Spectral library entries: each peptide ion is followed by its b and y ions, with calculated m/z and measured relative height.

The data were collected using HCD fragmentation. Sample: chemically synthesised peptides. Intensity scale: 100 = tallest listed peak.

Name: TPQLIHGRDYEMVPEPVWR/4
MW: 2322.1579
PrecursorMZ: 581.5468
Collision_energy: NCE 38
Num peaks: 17
175.1190 34 y1
199.1077 33 b2
279.1634 12 y4²⁺
340.1858 14 b9³⁺
361.1983 13 y2
392.2110 3 y6²⁺
440.2504 12 b4
460.2667 5 y3
509.7751 5 b9²⁺
557.3195 100 y4
591.3067 13 b10²⁺
653.3184 3 y10²⁺
655.8280 47 b11²⁺
686.3621 6 y5
721.3483 15 b12²⁺
783.4148 56 y6
1310.6488 6 b11

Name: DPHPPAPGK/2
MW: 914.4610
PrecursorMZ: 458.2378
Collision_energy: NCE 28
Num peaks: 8
147.1128 38 y1
204.1343 17 y2
283.6685 25 y6²⁺
301.1870 23 y3
350.1459 20 b3
352.1979 57 y7²⁺
400.7243 85 y8²⁺
566.3297 100 y6

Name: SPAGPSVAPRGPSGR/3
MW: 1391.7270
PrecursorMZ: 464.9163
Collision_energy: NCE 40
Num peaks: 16
175.1190 60 y1
185.0921 40 b2
232.1404 5 y2
256.1292 11 b3
313.1506 8 b4
363.7039 6 y7²⁺
399.2225 6 y8²⁺
416.2252 6 y4
448.7567 6 y9²⁺
473.2467 10 y5
492.2727 15 y10²⁺
540.7991 31 y11²⁺
569.3098 83 y12²⁺
596.3038 5 b7
604.8284 100 y13²⁺
726.4006 7 y7

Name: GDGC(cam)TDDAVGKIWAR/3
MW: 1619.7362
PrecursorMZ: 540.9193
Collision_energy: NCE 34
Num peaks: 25
173.0557 36 b2
175.1190 15 y1
230.0771 7 b3
246.1561 10 y2
273.1634 2 y4²⁺
337.2108 4 y5²⁺
365.7216 14 y6²⁺
390.1078 2 b4
415.2558 12 y7²⁺
432.2354 41 y3
450.7743 19 y8²⁺
508.2878 30 y9²⁺
545.3195 45 y4
565.8013 39 y10²⁺
616.3251 96 y11²⁺
673.4144 12 y5
696.3405 12 y12²⁺
724.8512 26 y13²⁺
730.4359 100 y6
792.2465 1 b8
829.5043 27 y7
900.5414 12 y8
1015.5684 10 y9
1130.5953 7 y10
1231.6429 5 y11